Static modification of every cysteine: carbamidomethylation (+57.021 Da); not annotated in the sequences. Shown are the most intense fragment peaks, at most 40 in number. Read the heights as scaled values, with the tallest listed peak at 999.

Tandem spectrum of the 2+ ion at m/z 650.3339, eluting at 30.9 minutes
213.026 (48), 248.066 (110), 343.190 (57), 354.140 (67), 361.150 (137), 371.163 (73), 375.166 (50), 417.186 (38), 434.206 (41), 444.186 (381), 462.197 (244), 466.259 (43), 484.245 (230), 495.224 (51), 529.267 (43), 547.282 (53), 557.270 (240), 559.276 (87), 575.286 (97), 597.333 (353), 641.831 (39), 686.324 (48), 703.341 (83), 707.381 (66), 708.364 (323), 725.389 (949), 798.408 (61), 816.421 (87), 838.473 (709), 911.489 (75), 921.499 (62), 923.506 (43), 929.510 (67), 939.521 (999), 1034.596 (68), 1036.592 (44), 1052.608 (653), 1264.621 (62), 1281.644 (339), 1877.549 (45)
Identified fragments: b2 (248.066); y3-NH3 (354.140); b3 (361.150); y3 (371.163); int CLT (375.166); a4 (434.206); b4-H2O (444.186); b4 (462.197); y4 (484.245); b5-H2O (557.270); b5 (575.286); y5 (597.333); p-NH3++ (641.831); b6-NH3 (686.324); b6 (703.341); y6-H2O (707.381); y6-NH3 (708.364); y6 (725.389); b7-H2O (798.408); b7 (816.421); y7 (838.473); b8-H2O (911.489); y8-H2O (921.499); b8 (929.510); y8 (939.521); y9-H2O (1034.596); y9 (1052.608)
Possible sequences: {"SCLTIQLIQSH": "99%"}
Modifications: only the fixed ones | Molecular formula: C55H94N16O18S | Matched intensity: 87% | Bond coverage: 7 of 10 | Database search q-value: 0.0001 | Source protein: Ras-domain-containing protein (PDIGIT_LOCUS15299, A0A9W4XX78) | Position in protein: 22-32 | Precursor neutral mass: 1298.653 Da | Specificity: one end was not made by the enzyme | Order taken from the database: S1-C2, Q9-H11

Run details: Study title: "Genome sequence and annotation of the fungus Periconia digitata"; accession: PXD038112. Species: Periconia digitata. Conditions of this sample: strain: Y3 (CNCM I-4278); material: mycelium. The protease here was trypsin. Acquisition was done on timsTOF Pro.